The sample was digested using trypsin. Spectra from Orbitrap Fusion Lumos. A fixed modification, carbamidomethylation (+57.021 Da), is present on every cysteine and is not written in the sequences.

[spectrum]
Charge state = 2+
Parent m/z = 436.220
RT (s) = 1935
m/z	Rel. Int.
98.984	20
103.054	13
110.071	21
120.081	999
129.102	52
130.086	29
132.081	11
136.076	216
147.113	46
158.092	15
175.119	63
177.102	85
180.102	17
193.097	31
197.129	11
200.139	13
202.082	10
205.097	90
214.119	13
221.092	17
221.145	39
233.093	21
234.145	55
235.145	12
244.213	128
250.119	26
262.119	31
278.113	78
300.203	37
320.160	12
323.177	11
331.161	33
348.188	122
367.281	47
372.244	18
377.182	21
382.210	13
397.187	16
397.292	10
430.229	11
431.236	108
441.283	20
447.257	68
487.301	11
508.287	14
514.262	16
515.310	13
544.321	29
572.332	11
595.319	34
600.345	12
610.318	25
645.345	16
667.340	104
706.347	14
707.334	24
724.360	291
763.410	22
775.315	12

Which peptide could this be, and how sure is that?
FGGYVNSK
Probability correct: 0.99
Could also be: none in contention

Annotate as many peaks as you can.
120.081 = imm F, 129.102 = y1-H2O, 130.086 = y1-NH3, 136.076 = imm Y, 147.113 = y1, 177.102 = a2, 193.097 = internal GY-CO, 202.082 = internal NS, 205.097 = b2, 214.119 = internal VN, 221.092 = internal GY, 234.145 = y2, 262.119 = b3, 278.113 = internal GGY, 320.160 = internal GYV, 331.161 = y3-NH3, 348.188 = y3, 377.182 = internal YVN, 430.229 = y4-NH3, 447.257 = y4, 610.318 = y5, 667.340 = y6, 706.347 = y7-H2O, 707.334 = y7-NH3, 724.360 = y7